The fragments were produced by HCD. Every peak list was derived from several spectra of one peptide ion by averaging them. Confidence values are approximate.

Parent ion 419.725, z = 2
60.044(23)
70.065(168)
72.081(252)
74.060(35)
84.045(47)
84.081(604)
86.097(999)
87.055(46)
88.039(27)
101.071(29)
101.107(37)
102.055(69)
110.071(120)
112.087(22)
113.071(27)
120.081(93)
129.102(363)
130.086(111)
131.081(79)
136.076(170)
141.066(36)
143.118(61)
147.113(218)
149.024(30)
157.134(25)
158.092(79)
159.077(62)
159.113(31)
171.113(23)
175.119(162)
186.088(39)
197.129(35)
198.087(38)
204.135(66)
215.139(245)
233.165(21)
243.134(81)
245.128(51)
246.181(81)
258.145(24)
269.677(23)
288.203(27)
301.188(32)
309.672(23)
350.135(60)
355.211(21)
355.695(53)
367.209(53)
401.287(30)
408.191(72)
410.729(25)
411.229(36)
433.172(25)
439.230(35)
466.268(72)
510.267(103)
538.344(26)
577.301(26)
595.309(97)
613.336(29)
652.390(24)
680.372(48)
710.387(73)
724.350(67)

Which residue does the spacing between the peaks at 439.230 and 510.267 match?
The residue matching the gap of 71.037 is alanine (A), residue mass 71.037.

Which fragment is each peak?
ion	m/z
y1	175.12
y3	439.23
y4	510.27
y6	680.37
b2	159.08
y1-NH3	158.09
b2-H2O	141.07
b3-H2O	198.09
a2	131.08
int SGL	258.15
imm S	60.04
imm T	74.06
imm L/I	86.10
imm R-NH3	112.09
imm Y	136.08

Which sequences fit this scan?
ASGLATYR
Confidence: 99%
Could also be: none found

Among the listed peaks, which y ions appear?
y1, y3, y4 and y6.

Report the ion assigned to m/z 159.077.
m/z 159.077, ion b2, the first 2 residues (AS), charge 1+.

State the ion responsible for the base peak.
m/z 86.097 is assigned as imm L/I, that is, the immonium ion of leucine or isoleucine.